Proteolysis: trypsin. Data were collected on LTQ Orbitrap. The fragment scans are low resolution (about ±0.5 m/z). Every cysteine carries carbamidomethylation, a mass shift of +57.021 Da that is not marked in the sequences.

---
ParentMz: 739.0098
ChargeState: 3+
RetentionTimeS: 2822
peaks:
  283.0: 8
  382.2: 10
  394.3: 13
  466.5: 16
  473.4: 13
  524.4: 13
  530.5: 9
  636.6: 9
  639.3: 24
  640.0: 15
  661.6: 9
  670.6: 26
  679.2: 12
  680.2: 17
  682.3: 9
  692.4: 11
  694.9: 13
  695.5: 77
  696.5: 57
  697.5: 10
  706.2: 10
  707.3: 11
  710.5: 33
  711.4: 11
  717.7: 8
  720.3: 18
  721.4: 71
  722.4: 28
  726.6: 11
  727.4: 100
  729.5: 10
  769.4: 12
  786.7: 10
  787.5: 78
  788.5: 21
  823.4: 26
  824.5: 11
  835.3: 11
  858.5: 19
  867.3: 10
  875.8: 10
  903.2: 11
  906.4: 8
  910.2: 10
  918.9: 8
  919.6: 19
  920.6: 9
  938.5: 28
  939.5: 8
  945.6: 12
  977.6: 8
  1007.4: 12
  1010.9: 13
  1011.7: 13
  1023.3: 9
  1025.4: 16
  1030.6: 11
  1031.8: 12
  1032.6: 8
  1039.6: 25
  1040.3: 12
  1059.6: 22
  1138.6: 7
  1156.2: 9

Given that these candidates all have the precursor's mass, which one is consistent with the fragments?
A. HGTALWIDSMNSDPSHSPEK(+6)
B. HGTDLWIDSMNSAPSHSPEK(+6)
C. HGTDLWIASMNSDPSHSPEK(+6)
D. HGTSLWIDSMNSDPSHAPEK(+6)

B, namely HGTDLWIDSMNSAPSHSPEK(+6). b and y ions that find a matching peak: 9 for A, 23 for B, 14 for C and 8 for D.

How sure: 99%
Annotation: y4 = 466.5; y7 = 787.5; y8 = 858.5; y9 = 945.6; y10 = 1059.6; y10++ = 530.5; y16++ = 903.2; y19++ = 1039.6; b5 = 524.4; b6 = 710.5; b7 = 823.4; b8 = 938.5; b9 = 1025.4; b16++ = 875.8; b17++ = 918.9; b6-H2O = 692.4; b10-H2O = 1138.6; b6 13C = 711.4; y7 13C = 788.5; b7 13C = 824.5; b8 13C = 939.5